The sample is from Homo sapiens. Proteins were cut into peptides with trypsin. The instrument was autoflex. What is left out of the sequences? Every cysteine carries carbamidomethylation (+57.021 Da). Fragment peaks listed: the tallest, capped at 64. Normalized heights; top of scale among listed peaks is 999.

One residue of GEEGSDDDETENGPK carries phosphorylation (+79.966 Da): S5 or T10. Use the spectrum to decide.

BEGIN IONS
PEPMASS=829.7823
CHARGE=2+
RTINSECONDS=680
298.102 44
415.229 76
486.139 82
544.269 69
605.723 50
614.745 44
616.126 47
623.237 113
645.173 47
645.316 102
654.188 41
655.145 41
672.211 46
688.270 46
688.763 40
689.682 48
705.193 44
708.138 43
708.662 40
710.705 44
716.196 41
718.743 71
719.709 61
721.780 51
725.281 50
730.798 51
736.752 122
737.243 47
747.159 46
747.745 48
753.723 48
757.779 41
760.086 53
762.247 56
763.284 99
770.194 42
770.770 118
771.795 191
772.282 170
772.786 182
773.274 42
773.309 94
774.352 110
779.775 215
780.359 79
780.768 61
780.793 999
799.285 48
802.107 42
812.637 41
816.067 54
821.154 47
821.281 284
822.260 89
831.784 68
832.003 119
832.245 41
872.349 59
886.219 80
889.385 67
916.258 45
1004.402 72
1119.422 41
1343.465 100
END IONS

Putting the modification on S5 matches y6 at 645.316, y7 at 774.352 and y9 at 1004.402; putting it on T10 does not. The modified residue is S5: GEEGS[Phospho]DDDETENGPK.

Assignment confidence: secure
Fragment matches: b3-H2O at 298.102 | y4 at 415.229 | y5 at 544.269 | y12-H3PO4^2+ at 623.237 | y6 at 645.316 | b6 at 655.145 | b7-H3PO4 at 672.211 | y13^2+ at 736.752 | b7 at 770.194 | y7 at 774.352 | prec-H3PO4^2+ at 780.793 | prec-NH3^2+ at 821.281 | y8-NH3 at 872.349 | y8 at 889.385 | b9-H3PO4 at 916.258 | y9 at 1004.402 | y10 at 1119.422 | y12 at 1343.465